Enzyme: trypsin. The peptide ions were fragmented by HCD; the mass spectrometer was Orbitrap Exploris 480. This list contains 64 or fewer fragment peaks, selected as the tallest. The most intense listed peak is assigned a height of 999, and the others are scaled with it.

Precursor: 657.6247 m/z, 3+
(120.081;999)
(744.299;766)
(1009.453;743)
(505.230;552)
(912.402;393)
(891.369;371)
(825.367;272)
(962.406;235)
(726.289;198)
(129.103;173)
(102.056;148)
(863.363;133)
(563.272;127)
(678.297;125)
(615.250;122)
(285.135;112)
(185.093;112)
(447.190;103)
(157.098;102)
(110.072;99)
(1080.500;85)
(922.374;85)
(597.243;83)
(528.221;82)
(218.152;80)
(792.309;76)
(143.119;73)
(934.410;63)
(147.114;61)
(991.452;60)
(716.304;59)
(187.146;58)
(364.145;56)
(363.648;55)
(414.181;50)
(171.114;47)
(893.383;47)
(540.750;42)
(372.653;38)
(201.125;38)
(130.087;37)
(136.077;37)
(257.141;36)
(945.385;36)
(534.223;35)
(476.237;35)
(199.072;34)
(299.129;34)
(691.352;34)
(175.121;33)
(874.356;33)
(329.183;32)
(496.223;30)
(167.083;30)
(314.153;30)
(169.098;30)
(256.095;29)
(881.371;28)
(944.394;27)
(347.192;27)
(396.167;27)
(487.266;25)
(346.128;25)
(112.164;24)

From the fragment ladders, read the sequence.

The precursor sits at m/z 657.6247 with charge 3+, so the neutral mass is 1969.852 Da.

The y-ion series, read from the C-terminus, with a start of 19.018 (water plus a proton):
y1 147.114: +128.096 = K
y2 218.152: +71.038 = A
y3 347.192: +129.040 = E
y4 476.237: +129.045 = E
y5 563.272: +87.035 = S
y6 678.297: +115.025 = D
y7 825.367: +147.070 = F
y8 912.402: +87.035 = S
y9 1009.453: +97.051 = P
y10 1080.500: +71.047 = A
Remainder from the last y ion to MH+: 890.36 = a gap, left open

b ions: N-terminus first, starting mass one proton (1.007):
b2 285.135: +284.128 = a gap that could be F + H
b3 414.181: +129.046 = E
b4 528.221: +114.040 = N
b5 615.250: +87.029 = S
b6 744.299: +129.049 = E
b7 891.369: +147.070 = F
b8 962.406: +71.037 = A

Partial sequence: [gap 284.128]ENSEFAPSFDSEEAK.

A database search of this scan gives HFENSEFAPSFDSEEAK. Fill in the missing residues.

The gap of 284.128 is HF, calculated 284.127.
Peptide mass: 1969.833 Da (calculated).

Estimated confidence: 0.99
Explained peaks:
mz,ion
120.08,F immonium
744.30,b6+
1009.45,y9+
505.23,y9++
912.40,y8+
891.37,b7+
825.37,y7+
962.41,b8+
726.29,b6-H2O+
129.10,y1-H2O+
102.06,E immonium
563.27,y5+
678.30,y6+
615.25,b5+
285.14,b2+
185.09,int PS
447.19,int PSFD
157.10,int PS-CO
110.07,H immonium
1080.50,y10+
597.24,b5-H2O+
528.22,b4+
218.15,y2+
934.41,a8+
147.11,y1+
991.45,y9-H2O+
716.30,a6+
363.65,b6-H2O++
414.18,b3+
540.75,y10++
372.65,b6++
201.13,y2-NH3+
130.09,y1-NH3+
257.14,a2+
945.39,b8-NH3+
534.22,int PSFDS
476.24,y4+
299.13,b5-H2O++
329.18,y3-H2O+
496.22,y9-H2O++
167.08,int PS-H2O
169.10,int AP
944.39,b8-H2O+
347.19,y3+
396.17,b3-H2O+
346.13,int SEE